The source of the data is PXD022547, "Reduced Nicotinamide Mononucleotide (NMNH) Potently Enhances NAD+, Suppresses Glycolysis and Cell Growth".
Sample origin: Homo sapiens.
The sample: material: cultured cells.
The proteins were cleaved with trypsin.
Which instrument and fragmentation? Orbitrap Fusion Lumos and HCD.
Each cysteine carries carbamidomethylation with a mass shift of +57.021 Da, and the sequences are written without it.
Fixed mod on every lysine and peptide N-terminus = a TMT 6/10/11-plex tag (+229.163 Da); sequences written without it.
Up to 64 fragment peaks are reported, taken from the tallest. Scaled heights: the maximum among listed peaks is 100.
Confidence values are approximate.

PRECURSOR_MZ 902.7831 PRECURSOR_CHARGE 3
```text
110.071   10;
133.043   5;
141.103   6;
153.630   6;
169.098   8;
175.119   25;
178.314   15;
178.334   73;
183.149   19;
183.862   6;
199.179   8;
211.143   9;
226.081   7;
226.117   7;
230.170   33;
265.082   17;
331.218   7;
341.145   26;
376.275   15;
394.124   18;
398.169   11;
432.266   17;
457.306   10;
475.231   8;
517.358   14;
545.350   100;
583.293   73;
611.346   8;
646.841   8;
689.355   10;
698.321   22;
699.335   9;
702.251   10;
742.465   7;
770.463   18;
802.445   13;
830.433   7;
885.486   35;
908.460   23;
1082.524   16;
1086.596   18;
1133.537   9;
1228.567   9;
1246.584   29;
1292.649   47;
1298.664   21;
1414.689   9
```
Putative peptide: TTLPQDCSNPAPLSSPLN(deam)GVHDR (prob. 0.99)
Molecular formula: C111[13C]4H185N32[15N]O40S; Calculated mass: 2705.3282 Da; Precursor error: -0.3 ppm; Intensity explained: 67%; Protein: Beta-galactosidase (GLB1, P16278); Protein's organism: Homo sapiens; Measured neutral mass: 2705.327 Da
Ions assigned: 110.071 [Imm-H] | 133.043 [Imm-C(cam)] | 141.103 [int PA-CO] | 169.098 [int PA] | 175.119 [y(1)+] | 183.149 [int LP-CO] | 211.143 [int LP] | 226.117 [int PQ] | 230.170 [intact tag] | 331.218 [b(1)+] | 341.145 [int PQD] | 432.266 [b(2)+] | 517.358 [a(3)+] | 545.350 [b(3)+] | 583.293 [y(5)+] | 646.841 [y(12)++] | 698.321 [y(6)+] | 702.251 [int PQDCSN] | 742.465 [a(5)+] | 770.463 [b(5)+] | 885.486 [b(6)+] | 908.460 [y(8)+] | 1082.524 [y(10)+] | 1228.567 [b(9)-H2O+] | 1246.584 [b(9)+] | 1292.649 [y(12)+] | 1414.689 [b(11)+]